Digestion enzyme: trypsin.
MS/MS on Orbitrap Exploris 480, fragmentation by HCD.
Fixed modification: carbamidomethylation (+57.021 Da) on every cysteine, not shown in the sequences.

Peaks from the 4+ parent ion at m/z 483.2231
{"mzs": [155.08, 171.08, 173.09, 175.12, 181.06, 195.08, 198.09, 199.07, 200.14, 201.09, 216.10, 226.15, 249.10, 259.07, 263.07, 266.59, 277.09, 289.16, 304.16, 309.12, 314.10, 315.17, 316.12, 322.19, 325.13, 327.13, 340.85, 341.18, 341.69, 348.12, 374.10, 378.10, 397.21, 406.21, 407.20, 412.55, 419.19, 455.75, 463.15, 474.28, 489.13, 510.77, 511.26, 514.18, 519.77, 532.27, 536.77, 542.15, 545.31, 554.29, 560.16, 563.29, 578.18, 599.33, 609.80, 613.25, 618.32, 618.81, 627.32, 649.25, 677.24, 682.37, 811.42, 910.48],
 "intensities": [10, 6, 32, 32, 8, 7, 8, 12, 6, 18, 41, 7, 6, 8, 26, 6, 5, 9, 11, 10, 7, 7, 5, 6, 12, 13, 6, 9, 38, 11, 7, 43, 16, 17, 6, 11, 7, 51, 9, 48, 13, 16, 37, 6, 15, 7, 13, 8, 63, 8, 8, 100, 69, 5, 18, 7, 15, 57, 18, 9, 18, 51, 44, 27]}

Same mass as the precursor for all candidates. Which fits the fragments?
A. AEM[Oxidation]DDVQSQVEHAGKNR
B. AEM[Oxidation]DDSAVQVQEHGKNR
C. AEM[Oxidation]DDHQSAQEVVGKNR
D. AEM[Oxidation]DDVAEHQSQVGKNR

Answer: A
Totals of matched b and y ions: 18 for A, 7 for B, 7 for C and 9 for D.

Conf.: very high
Peaks accounted for:
- y10++, 563.29
- b5+, 578.18
- y5+, 545.31
- y11-NH3++, 618.81
- y6+, 682.37
- y8++, 455.75
- y4+, 474.28
- y7+, 811.42
- internal M[Oxidation]DD, 378.10
- internal QS, 216.10
- y6++, 341.69
- y9-NH3++, 511.26
- y1+, 175.12
- a2+, 173.09
- y8+, 910.48
- internal M[Oxidation]D, 263.07
- b6+, 677.24
- b2+, 201.09
- y11++, 627.32
- y7++, 406.21
- y7-H2O++, 397.21
- y9-H2O++, 510.77
- y9++, 519.77
- y11-H2O++, 618.32
- b3+, 348.12
- b4+, 463.15
- y2+, 289.16
- a6+, 649.25
- internal EM[Oxidation]-H2O, 259.07
- b5-H2O+, 560.16
- internal QS-H2O, 198.09
- y10-H2O++, 554.29
- internal VQS, 315.17
- b6-CH4SO+, 613.25
- b5-CH4SO+, 514.18
- internal EM[Oxidation], 277.09